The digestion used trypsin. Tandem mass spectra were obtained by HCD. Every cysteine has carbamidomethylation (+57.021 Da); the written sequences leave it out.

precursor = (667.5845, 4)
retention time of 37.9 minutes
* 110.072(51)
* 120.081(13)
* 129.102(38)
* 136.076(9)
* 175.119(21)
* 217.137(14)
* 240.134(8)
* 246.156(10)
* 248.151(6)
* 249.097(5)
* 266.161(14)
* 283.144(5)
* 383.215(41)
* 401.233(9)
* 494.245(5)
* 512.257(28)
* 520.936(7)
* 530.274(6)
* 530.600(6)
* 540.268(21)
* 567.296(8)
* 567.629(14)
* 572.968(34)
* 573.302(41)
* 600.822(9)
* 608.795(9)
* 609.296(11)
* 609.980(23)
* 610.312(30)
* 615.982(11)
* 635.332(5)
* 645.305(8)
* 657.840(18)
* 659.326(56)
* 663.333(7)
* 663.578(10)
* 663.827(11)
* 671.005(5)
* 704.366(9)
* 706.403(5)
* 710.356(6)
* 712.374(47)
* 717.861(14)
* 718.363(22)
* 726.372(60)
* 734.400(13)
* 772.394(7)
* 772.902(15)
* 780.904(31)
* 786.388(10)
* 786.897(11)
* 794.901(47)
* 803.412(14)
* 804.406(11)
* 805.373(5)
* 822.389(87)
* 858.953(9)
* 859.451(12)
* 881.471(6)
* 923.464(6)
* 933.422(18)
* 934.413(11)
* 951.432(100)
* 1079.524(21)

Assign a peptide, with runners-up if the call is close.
{"MLRFSVFYRNHHKEYFQ(deam)HAR": "confident"}

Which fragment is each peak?
951.432 → y7
822.389 → y6
726.372 → b11^2
659.326 → y5
110.072 → imm. H
794.901 → b12^2
573.302 → b13^3 M+1
383.215 → y3
572.968 → b13^3
512.257 → y4
718.363 → b11-NH3^2 M+1
175.119 → y1
1079.524 → y8
540.268 → y8^2
657.840 → b10^2
933.422 → y7-H2O
266.161 → int. HK
717.861 → b11-NH3^2
217.137 → a2
120.081 → imm. F
734.400 → b6
859.451 → b13^2 M+1
786.897 → b12-NH3^2 M+1
615.982 → b14^3
609.296 → y9^2 M+1
663.827 → parent-NH3^4 M+2
934.413 → y7-NH3
663.578 → parent-NH3^4 M+1
786.388 → b12-NH3^2
246.156 → y2
608.795 → y9^2
401.233 → b3
858.953 → b13^2
600.822 → b9^2
136.076 → imm. Y
645.305 → y14^3
663.333 → parent-NH3^4
881.471 → b7
530.274 → b12^3
923.464 → b14^2
635.332 → b5
706.403 → a6
494.245 → y4-H2O

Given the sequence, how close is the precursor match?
+0.4 ppm, based on a calculated m/z of 667.5842.

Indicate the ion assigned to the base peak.
That's y7 at m/z 951.432, in other words the last 7 residues (EYFQHAR), charge 1+.